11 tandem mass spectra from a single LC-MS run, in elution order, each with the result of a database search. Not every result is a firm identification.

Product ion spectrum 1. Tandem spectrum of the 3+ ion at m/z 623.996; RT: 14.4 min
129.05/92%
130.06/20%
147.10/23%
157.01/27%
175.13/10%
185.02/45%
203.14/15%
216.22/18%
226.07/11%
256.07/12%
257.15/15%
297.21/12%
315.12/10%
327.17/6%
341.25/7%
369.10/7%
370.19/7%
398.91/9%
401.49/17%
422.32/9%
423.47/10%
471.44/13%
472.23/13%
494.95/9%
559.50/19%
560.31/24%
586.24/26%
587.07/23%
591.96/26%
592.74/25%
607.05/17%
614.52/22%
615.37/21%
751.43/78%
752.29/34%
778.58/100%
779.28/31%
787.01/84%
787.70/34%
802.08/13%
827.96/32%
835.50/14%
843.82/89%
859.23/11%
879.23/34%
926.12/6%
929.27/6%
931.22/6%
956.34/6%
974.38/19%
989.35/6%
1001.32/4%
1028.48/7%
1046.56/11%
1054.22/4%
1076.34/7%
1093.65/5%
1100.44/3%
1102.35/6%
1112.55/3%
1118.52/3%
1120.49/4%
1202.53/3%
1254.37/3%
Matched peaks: 175.13 (y1); 751.43 (y12²⁺); 787.01 (y13²⁺); 843.82 (y14²⁺); 879.23 (y15²⁺); 185.02 (b2); 369.10 (b4); 1028.48 (y8-NH3); 422.32 (b5-H2O); 341.25 (a4); 157.01 (y1-H2O or a2)
Ranking:
1. LALAAQEQKDVDRQER | highly likely
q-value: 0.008
Precursor neutral mass: 1868.966 Da

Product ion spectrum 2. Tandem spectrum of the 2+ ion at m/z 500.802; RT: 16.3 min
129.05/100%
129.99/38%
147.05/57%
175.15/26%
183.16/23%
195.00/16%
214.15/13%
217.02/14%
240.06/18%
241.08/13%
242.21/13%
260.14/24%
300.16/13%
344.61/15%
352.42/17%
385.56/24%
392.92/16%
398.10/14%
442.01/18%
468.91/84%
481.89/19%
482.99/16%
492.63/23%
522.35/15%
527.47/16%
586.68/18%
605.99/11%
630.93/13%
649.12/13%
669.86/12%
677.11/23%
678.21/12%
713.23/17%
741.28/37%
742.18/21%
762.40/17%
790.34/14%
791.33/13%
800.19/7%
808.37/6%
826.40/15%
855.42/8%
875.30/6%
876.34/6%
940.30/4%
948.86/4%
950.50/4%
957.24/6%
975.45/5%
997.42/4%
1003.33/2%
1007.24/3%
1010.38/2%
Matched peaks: nothing assigned
Ranking: no peptide assigned
Precursor neutral mass: 999.589 Da

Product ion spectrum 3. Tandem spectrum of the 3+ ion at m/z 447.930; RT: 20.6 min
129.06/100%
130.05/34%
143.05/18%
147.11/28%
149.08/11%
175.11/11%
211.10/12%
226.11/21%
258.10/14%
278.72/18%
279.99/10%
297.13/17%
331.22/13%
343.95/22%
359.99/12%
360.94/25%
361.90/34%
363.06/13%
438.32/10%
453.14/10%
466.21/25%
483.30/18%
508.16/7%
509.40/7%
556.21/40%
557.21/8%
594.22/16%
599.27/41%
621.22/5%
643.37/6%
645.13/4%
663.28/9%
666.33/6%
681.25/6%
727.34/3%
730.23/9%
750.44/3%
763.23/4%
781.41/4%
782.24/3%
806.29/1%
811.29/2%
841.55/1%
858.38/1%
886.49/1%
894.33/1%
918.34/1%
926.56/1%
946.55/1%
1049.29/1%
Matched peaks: nothing assigned
Ranking: no peptide assigned
Precursor neutral mass: 1340.768 Da

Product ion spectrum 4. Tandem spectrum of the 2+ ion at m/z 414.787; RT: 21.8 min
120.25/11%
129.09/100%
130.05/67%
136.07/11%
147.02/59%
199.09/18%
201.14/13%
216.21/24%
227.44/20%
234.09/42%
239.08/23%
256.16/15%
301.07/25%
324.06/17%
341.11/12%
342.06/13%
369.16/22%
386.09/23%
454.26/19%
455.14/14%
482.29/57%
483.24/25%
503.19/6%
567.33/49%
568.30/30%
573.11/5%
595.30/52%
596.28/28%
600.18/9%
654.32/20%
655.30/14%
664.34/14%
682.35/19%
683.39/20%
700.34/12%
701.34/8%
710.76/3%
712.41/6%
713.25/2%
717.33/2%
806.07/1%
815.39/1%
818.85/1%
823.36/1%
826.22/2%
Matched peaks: 147.02 (y1); 234.09 (y2); 256.16 (b2); 369.16 (b3); 482.29 (b4); 595.30 (b5); 682.35 (b6); 129.09 (y1-H2O); 712.41 (y6-NH3); 239.08 (b2-NH3); 664.34 (b6-H2O); 341.11 (a3); 454.26 (a4); 713.25 (y6-NH3 isotope)
Ranking:
1. VRLLLSK | more likely than not
Precursor neutral mass: 827.559 Da

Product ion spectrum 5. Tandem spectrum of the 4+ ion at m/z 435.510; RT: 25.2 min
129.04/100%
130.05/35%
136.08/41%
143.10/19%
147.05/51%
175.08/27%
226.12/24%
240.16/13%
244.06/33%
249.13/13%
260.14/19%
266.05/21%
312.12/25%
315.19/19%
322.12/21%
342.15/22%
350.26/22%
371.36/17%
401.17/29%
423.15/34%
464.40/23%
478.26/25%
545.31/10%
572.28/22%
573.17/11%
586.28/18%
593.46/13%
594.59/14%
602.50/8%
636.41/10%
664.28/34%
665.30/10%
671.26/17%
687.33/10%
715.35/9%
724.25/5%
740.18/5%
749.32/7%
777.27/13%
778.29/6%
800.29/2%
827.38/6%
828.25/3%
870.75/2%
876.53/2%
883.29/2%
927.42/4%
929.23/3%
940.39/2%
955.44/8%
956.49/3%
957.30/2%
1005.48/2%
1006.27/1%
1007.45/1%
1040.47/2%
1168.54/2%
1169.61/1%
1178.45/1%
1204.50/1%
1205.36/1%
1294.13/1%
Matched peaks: nothing assigned
Ranking: no peptide assigned
Precursor neutral mass: 1738.011 Da

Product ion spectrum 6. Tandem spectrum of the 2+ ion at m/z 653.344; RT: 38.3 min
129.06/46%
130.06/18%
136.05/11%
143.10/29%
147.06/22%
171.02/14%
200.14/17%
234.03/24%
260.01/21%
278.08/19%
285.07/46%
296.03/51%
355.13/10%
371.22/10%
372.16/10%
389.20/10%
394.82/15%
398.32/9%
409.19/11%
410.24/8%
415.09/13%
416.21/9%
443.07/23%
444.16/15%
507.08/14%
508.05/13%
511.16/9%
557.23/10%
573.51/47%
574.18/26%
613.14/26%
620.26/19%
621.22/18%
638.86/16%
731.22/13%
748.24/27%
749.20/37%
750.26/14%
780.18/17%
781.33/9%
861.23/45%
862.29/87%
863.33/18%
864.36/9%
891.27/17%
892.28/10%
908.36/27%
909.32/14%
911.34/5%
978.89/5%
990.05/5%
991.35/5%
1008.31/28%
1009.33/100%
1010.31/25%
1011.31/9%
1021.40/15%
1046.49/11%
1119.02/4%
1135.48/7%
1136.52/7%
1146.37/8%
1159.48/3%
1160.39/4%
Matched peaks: 147.06 (y1); 409.19 (y3); 780.18 (y6); 908.36 (y7); 1021.40 (y8); 511.16 (y8²⁺); 1135.48 (y9); 171.02 (b2); 285.07 (b3); 398.32 (b4); 1159.48 (b10); 129.06 (y1-H2O); 891.27 (y7-NH3); 143.10 (a2); 136.05 (immonium Y); 781.33 (y6 isotope); 892.28 (y7-NH3 isotope); 909.32 (y7 isotope)
Ranking:
1. GINIQENQYVK | highly likely
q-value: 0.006
Precursor neutral mass: 1304.673 Da

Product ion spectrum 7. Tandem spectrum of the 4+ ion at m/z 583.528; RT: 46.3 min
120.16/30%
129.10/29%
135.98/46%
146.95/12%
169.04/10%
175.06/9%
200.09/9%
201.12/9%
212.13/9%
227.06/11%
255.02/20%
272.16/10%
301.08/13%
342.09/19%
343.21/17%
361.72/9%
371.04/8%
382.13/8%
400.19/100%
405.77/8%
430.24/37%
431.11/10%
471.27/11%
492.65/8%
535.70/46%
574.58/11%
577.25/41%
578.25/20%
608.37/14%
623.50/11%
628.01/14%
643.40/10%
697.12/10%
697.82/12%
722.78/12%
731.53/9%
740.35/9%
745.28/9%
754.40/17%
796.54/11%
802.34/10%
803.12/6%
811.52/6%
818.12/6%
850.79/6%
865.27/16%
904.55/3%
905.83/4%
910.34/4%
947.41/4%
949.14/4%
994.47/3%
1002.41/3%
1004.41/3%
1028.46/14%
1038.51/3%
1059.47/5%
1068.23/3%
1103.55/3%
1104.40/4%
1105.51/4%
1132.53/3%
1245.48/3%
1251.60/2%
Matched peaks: 175.06 (y1); 272.16 (y2); 430.24 (y4); 577.25 (y5); 740.35 (y6); 371.04 (y6²⁺); 754.40 (y18³⁺); 200.09 (b2); 1103.55 (b9); 722.78 (b12²⁺); 796.54 (b13²⁺); 120.16 (immonium F); 135.98 (immonium Y); 431.11 (y4 isotope); 578.25 (y5 isotope)
Ranking:
1. AKKPYQEEEPEDFYFSAPR | almost certain
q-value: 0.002
Precursor neutral mass: 2330.083 Da

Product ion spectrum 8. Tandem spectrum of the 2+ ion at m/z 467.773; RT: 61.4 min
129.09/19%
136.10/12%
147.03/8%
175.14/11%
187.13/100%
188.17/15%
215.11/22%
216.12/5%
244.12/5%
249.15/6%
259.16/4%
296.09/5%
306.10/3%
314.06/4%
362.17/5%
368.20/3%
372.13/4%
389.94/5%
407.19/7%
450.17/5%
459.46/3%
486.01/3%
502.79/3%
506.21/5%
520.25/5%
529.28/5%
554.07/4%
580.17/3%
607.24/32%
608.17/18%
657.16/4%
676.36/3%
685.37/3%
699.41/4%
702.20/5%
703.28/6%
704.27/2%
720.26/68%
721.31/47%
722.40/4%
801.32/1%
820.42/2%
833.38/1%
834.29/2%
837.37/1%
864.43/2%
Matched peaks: 175.14 (y1); 407.19 (y3); 520.25 (y4); 607.24 (y5); 720.26 (y6); 215.11 (b2); 259.16 (y2-NH3); 703.28 (y6-NH3); 187.13 (a2); 704.27 (y6-NH3 isotope)
Ranking:
1. TILSLMTR | highly likely
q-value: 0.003
Precursor neutral mass: 933.531 Da

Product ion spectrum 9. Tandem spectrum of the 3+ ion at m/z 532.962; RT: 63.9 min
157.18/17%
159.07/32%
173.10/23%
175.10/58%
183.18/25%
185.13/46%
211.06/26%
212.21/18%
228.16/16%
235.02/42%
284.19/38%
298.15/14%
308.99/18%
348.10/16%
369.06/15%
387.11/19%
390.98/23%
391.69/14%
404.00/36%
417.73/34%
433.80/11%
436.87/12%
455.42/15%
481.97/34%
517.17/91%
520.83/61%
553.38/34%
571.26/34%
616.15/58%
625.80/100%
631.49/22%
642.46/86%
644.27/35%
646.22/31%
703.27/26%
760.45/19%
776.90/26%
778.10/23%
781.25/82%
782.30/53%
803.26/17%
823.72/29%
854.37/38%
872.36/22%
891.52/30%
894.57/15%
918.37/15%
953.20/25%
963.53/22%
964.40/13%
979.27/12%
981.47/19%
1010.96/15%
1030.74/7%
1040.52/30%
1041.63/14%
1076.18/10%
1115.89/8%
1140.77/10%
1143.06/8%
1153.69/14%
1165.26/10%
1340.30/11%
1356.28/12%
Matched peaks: 175.10 (y1); 404.00 (y3); 517.17 (y4); 616.15 (y5); 703.27 (y6); 185.13 (b2); 553.38 (b5); 781.25 (b7); 390.98 (b7²⁺); 894.57 (b8); 981.47 (b9); 387.11 (y3-NH3); 963.53 (b9-H2O); 157.18 (a2 or y1-H2O); 782.30 (b7 isotope); 964.40 (b9-H2O isotope)
Ranking:
1. IARPDLDLSVINDR | highly likely
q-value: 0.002
Precursor neutral mass: 1595.864 Da

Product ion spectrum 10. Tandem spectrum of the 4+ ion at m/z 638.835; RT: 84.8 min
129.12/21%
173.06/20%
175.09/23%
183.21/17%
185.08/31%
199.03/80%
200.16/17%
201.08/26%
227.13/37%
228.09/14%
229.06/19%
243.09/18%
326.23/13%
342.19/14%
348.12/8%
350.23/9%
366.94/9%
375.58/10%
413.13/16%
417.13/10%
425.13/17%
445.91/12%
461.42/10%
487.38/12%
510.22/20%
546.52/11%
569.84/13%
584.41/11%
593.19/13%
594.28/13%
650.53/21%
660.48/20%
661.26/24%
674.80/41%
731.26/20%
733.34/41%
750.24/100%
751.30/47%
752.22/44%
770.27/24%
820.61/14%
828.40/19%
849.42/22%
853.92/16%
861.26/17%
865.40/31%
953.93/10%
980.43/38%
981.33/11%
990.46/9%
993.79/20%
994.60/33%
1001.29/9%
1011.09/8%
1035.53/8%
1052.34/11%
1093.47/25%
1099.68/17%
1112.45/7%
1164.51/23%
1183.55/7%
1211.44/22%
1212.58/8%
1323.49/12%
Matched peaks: nothing assigned
Ranking: none found
Precursor neutral mass: 2551.311 Da

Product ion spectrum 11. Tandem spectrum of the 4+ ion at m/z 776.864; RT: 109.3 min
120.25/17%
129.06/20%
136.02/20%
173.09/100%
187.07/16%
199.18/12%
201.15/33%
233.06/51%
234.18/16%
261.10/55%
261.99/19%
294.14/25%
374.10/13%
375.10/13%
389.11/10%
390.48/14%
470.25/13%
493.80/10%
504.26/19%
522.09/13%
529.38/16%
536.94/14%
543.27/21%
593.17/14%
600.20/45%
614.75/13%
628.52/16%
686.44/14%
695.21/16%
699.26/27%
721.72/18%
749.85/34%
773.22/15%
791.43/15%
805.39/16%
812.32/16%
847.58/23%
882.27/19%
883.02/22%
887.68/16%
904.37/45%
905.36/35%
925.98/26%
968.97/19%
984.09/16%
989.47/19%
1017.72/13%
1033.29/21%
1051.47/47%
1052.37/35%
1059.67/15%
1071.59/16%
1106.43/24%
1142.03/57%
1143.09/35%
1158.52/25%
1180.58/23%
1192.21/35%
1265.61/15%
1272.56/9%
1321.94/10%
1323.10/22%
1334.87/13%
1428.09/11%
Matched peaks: nothing assigned
Ranking: unknown
Precursor neutral mass: 3103.427 Da

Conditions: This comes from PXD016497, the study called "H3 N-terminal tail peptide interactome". The sample derives from Xenopus laevis. Streptavidin beads carrying biotinylated H3.3 tail peptides incubated with interphase or mitotic egg extracts, washed, on-bead trypsin/LysC digestion, C18 StageTip desalting; RSLCnano nanoLC coupled to an Orbitrap Fusion Tribrid; Sequest HF search (Proteome Discoverer). The proteins were cleaved with trypsin. Fragmentation by HCD. The fragment scans are low resolution (about ±0.5 m/z).